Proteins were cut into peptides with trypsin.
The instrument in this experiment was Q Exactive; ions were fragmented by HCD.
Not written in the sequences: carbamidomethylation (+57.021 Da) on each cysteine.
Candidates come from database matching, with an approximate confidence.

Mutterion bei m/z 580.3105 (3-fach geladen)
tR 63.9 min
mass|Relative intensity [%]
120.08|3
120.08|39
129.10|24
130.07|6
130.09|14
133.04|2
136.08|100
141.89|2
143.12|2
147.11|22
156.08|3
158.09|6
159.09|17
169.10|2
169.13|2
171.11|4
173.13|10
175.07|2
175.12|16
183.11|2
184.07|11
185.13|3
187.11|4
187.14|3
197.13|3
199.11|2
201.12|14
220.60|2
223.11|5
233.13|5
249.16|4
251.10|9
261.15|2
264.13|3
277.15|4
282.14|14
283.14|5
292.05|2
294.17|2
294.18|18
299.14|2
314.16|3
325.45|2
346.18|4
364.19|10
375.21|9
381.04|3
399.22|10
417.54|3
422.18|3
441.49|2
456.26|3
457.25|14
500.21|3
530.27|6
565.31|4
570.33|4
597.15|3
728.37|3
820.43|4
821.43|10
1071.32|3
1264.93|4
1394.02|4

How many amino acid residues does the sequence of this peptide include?
Number of residues: 14.

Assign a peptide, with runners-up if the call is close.
PTTVMYLLSYIYFK (firm, 99%)

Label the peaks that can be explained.
Imm-F 120.08 | y1-H2O 129.10 | y1-NH3 130.09 | Imm-Y 136.08 | y1 147.11 | a2 171.11 | internal TV-CO 173.13 | internal TV-H2O 183.11 | b2 199.11 | internal TV 201.12 | internal SY-CO 223.11 | internal SY 251.10 | y2-NH3 277.15 | b3-H2O 282.14 | y2 294.18 | internal LSY-H2O 346.18 | internal LSY 364.19 | b4 399.22 | y3 457.25 | b5 530.27 | y4 570.33 | y6 820.43